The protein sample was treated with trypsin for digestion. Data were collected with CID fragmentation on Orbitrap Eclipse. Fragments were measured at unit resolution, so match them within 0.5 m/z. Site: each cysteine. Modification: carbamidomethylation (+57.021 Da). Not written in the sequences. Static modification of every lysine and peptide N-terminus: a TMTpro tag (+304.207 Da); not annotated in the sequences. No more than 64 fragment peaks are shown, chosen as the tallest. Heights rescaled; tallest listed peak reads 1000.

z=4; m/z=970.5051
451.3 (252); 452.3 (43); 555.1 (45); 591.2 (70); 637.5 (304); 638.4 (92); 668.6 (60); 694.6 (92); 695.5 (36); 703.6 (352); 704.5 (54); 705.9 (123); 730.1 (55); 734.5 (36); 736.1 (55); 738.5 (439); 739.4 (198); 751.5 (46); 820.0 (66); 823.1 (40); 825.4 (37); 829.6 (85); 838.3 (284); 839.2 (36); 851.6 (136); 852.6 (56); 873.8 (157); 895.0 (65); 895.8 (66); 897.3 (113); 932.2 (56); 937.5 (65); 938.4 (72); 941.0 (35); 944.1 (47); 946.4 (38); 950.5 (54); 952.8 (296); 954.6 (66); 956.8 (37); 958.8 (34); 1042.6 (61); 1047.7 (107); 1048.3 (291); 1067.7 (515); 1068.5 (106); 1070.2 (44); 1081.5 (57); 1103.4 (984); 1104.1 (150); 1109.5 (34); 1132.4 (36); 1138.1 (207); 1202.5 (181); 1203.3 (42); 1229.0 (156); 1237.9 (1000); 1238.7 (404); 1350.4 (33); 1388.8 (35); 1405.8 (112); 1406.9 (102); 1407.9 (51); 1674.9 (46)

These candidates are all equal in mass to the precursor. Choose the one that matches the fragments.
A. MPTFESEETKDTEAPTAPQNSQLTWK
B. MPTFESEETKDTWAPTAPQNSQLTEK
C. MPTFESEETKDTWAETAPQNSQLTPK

The answer is A.

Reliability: 99%
Interpreted peaks:
y1	451.3
y1 13C	452.3
y2	637.5
y2 13C	638.4
y9²⁺	703.6
y3	738.5
y3 13C	739.4
y12²⁺	838.3
y4	851.6
y4 13C	852.6
y13²⁺	873.8
b10²⁺	895.0
b11²⁺	952.8
b13²⁺	1067.7
b14²⁺	1103.4
b16²⁺	1202.5
b17-H2O²⁺ or b17-NH3²⁺	1229.0
b17²⁺	1237.9
b19²⁺	1350.4
y9-NH3	1388.8
y9	1405.8
y9 13C	1406.9
y12	1674.9